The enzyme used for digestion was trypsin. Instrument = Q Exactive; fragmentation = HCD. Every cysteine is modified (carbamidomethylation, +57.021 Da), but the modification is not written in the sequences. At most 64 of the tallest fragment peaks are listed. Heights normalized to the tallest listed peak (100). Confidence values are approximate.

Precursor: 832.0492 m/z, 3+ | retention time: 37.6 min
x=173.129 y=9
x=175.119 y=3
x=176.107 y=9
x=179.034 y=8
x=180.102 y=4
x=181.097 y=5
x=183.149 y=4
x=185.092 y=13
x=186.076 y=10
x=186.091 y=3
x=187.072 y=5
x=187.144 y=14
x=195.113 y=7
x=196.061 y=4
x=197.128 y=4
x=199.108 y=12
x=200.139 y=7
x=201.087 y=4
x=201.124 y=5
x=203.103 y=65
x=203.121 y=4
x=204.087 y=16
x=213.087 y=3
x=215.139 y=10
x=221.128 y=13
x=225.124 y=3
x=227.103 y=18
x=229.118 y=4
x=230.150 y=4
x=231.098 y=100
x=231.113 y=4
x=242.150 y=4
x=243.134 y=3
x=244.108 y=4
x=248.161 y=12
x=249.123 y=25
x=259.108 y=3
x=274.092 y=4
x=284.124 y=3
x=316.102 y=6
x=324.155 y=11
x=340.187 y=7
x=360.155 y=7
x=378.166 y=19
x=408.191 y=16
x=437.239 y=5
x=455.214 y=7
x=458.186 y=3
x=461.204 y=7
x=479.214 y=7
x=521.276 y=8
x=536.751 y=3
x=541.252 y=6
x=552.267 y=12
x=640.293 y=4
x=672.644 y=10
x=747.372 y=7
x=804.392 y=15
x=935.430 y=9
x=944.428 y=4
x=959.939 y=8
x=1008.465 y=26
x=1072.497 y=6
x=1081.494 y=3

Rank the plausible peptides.
TEFTPPELDASSFHMGPELCTK
ID confidence: 99%
Could also be: none close

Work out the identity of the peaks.
248.161 y2+ | 408.191 y3+ | 521.276 y4+ | 747.372 y6+ | 804.392 y7+ | 935.430 y8+ | 1072.497 y9+ | 536.751 y9++ | 959.939 y17++ | 1008.465 y18++ | 231.098 b2+ | 378.166 b3+ | 479.214 b4+ | 230.150 y2-H2O+ | 213.087 b2-H2O+ | 360.155 b3-H2O+ | 461.204 b4-H2O+ | 203.103 a2+ | 181.097 TP-H2O internal | 187.072 DA internal | 195.113 PP internal | 199.108 TP internal | 201.124 LD-CO internal | 215.139 EL-CO internal | 221.128 FT-CO internal | 225.124 EL-H2O internal | 227.103 PE internal | 229.118 LD internal | 231.113 FT-H2O internal | 243.134 EL internal | 249.123 FT internal | 284.124 GPE internal | 324.155 PPE internal | 340.187 PEL internal | 437.239 PPEL internal | 455.214 PELD internal | 552.267 PPELD internal

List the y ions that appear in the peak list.
y2, y3, y4, y6, y7, y8, y9, y17 and y18.

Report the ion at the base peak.
m/z 231.098 is due to b2+, that is, the first 2 residues (TE), charge 1+.

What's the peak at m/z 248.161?
The signal at m/z 248.161 is annotated y2+: the last 2 residues (TK), charge 1+.